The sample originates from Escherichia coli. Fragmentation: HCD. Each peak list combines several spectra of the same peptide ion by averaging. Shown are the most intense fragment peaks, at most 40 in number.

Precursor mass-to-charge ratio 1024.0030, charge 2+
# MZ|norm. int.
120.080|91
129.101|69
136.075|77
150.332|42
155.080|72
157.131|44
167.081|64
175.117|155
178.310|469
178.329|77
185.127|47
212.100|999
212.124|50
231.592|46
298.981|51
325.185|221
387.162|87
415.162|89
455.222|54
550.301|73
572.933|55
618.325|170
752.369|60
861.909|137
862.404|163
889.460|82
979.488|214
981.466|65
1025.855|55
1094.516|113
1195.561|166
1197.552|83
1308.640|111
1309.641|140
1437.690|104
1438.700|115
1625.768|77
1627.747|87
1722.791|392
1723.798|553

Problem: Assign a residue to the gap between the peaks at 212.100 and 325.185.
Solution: The gap equals 113.085 and corresponds to leucine or isoleucine (L/I), which has a residue mass of 113.084.

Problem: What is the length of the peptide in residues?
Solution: Its length is 18 residues.

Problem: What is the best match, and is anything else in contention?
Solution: PNIPGMELTDNLMAFVER
Confidence: secure

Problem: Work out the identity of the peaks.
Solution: 175.117 y1 | 550.301 y4 | 752.369 y6 | 979.488 y8 | 1094.516 y9 | 1195.561 y10 | 1308.640 y11 | 1437.690 y12 | 1625.768 y14 | 1722.791 y15 | 861.909 y15++ | 212.100 b2 | 325.185 b3 | 1627.747 b15-NH3 | 155.080 internal PG | 415.162 internal PGME | 120.080 imm F | 862.404 y15++ isotope | 1309.641 y11 isotope | 1438.700 y12 isotope | 1723.798 y15 isotope

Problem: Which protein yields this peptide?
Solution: Mannitol-1-phosphate 5-dehydrogenase (mtlD, P09424), residues 194 to 211.

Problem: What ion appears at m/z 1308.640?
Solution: The peak at m/z 1308.640 is the ion y11, which here means the last 11 residues (LTDNLMAFVER), charge 1+.